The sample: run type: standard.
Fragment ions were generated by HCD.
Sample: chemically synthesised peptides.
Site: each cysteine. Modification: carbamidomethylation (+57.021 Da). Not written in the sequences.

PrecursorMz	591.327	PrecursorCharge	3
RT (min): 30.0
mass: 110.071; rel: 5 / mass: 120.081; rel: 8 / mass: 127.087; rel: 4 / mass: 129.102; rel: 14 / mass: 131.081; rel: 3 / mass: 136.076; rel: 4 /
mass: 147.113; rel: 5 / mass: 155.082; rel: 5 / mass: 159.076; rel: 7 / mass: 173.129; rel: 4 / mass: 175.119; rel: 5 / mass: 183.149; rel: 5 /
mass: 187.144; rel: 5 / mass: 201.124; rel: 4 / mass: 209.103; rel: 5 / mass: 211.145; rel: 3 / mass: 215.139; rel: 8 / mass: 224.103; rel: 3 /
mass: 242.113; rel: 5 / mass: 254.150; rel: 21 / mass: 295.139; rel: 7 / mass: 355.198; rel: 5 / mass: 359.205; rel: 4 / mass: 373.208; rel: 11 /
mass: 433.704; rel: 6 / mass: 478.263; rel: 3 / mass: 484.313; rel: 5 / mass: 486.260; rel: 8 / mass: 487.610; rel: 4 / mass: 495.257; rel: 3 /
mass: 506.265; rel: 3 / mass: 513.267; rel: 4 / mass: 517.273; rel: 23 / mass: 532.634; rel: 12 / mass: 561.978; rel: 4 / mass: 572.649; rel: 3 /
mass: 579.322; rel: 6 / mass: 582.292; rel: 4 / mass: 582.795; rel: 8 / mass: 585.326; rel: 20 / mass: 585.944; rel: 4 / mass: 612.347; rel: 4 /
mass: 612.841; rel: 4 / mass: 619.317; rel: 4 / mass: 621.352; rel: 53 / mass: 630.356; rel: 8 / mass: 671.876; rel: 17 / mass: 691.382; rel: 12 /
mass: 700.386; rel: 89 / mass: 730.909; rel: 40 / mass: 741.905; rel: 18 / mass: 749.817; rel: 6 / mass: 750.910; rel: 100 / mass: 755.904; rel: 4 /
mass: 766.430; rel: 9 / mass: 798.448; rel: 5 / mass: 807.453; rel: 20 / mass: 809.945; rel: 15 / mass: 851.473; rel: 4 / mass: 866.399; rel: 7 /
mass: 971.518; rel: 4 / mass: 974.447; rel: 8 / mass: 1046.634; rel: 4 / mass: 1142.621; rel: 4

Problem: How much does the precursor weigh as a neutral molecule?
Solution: It is 1770.959 Da, since (m/z − 1.00728) × 3 gives that value.

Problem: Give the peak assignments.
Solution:
mz,ion
750.91,y15^2
700.39,y14^2
621.35,y12^2
517.27,y5
254.15,b3-H2O
585.33,precursor-H2O^3
807.45,y16^2
741.91,y15-H2O^2
671.88,y13^2
691.38,y14-H2O^2
373.21,b4
630.36,y6
215.14,internal LT
159.08,b2
175.12,y1
798.45,y16-H2O^2
187.14,internal LT-CO
355.20,b4-H2O
173.13,internal SL-CO
1142.62,b12
612.84,y12-NH3^2
201.12,internal SL
612.35,y6-H2O
359.21,y3
513.27,b6-H2O
506.27,b11-H2O^2
131.08,a2

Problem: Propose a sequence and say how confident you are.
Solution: ASLTGTPSRASLIGTPSR (0.99)

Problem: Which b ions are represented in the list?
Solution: b2, b4 and b12.

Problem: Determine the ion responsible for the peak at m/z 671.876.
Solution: Peak at m/z 671.876, assigned y13^2: the last 13 residues (TPSRASLIGTPSR), charge 2+.

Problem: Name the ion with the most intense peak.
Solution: The peak at m/z 750.910 comes from y15^2, that is, the last 15 residues (TGTPSRASLIGTPSR), charge 2+.

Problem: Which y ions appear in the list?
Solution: y1, y3, y5, y6, y12, y13, y14, y15 and y16.